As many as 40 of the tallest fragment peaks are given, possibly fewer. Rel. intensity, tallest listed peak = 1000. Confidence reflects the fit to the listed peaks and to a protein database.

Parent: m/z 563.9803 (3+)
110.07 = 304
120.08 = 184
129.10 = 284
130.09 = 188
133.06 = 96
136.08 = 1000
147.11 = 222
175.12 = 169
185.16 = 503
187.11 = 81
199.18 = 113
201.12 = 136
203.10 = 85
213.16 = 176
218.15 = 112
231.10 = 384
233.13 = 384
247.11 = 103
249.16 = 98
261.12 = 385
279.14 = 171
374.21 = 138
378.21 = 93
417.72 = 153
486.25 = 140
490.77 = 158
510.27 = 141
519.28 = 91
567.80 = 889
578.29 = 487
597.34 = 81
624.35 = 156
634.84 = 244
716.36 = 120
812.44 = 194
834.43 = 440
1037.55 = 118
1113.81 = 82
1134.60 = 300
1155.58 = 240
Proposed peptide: LVTEIPGPASQALTHR
Confidence: 0.99
Runners-up: none in contention
Modified residues: none; Elemental formula: C74H124N22O23; Backbone bonds with an ion: 8 of 15; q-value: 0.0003; Source protein: 4-aminobutyrate aminotransferase (gabT, P9WQ79); Position in protein: 10-25; Order not fixed by the main ion series: L1-V2, T3-E4, P8-A9, S10-Q11, A12-H15
Annotation:
y11^2	567.80
a2	185.16
imm H	110.07
y11	1134.60
y7	812.44
b2	213.16
y1	175.12
y9^2	490.77
y12^2	624.35
y10	1037.55
y10^2	519.28
y5	597.34

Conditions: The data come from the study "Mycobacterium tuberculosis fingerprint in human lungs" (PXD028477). The study covers Homo sapiens and Mycobacterium tuberculosis H37Rv. Sample conditions: material: exhaled breath condensate; extract: total protein, trypsin digest. Proteins were digested with trypsin. Mass spectrometer: Q Exactive HF-X.